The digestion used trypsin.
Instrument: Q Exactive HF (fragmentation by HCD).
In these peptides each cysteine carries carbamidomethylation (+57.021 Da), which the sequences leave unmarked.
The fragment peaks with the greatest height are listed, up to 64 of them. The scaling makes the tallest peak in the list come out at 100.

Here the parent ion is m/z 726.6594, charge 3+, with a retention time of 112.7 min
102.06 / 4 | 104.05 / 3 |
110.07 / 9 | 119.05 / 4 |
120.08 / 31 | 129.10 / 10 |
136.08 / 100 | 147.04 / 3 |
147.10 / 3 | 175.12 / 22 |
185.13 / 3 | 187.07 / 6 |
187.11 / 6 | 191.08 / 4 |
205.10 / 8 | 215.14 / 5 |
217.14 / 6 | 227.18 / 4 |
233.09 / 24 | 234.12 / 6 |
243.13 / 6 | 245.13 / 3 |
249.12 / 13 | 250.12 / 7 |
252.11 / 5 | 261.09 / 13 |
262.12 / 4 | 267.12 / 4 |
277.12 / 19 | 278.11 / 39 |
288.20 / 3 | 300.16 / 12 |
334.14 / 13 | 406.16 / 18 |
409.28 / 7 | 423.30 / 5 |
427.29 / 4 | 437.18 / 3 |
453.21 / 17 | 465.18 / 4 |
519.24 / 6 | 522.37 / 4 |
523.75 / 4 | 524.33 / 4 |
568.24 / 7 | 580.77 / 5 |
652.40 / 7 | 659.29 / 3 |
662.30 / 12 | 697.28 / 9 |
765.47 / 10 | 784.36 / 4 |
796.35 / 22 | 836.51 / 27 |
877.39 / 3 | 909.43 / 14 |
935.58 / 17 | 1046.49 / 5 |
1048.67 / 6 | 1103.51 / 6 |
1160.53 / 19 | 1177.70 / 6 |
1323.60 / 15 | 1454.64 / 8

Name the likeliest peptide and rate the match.
YNFGEIMYGGHIVEDYDR (near certain)

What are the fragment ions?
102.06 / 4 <imm. E> | 104.05 / 3 <imm. M> |
110.07 / 9 <imm. H> | 119.05 / 4 <n/a> |
120.08 / 31 <imm. F> | 129.10 / 10 <n/a> |
136.08 / 100 <imm. Y> | 147.04 / 3 <n/a> |
147.10 / 3 <n/a> | 175.12 / 22 <y1> |
185.13 / 3 <n/a> | 187.07 / 6 <GE internal> |
187.11 / 6 <n/a> | 191.08 / 4 <n/a> |
205.10 / 8 <FG internal> | 215.14 / 5 <EI-CO internal> |
217.14 / 6 <IM-CO internal> | 227.18 / 4 <n/a> |
233.09 / 24 <n/a> | 234.12 / 6 <NF-CO internal> |
243.13 / 6 <EI internal> | 245.13 / 3 <IM internal> |
249.12 / 13 <n/a> | 250.12 / 7 <a2> |
252.11 / 5 <GGH internal> | 261.09 / 13 <b2-NH3> |
262.12 / 4 <NF internal> | 267.12 / 4 <n/a> |
277.12 / 19 <n/a> | 278.11 / 39 <b2> |
288.20 / 3 <n/a> | 300.16 / 12 <GEI internal> |
334.14 / 13 <FGE internal> | 406.16 / 18 <n/a> |
409.28 / 7 <n/a> | 423.30 / 5 <n/a> |
427.29 / 4 <n/a> | 437.18 / 3 <n/a> |
453.21 / 17 <y3> | 465.18 / 4 <b4-NH3> |
519.24 / 6 <n/a> | 522.37 / 4 <n/a> |
523.75 / 4 <y8 2+> | 524.33 / 4 <n/a> |
568.24 / 7 <y4> | 580.77 / 5 <y10 2+> |
652.40 / 7 <n/a> | 659.29 / 3 <n/a> |
662.30 / 12 <y11 2+> | 697.28 / 9 <y5> |
765.47 / 10 <n/a> | 784.36 / 4 <y13 2+> |
796.35 / 22 <y6> | 836.51 / 27 <n/a> |
877.39 / 3 <y15 2+> | 909.43 / 14 <y7> |
935.58 / 17 <n/a> | 1046.49 / 5 <y8> |
1048.67 / 6 <n/a> | 1103.51 / 6 <y9> |
1160.53 / 19 <y10> | 1177.70 / 6 <n/a> |
1323.60 / 15 <y11> | 1454.64 / 8 <y12>
Probable second peptide in the scan: FEELVALQHVLR [z=2] - b2 277.12, y2 288.20, b3 406.16, b4 519.24, y4 524.33, y6 765.47, y7 836.51, y8 935.58, y10 1177.70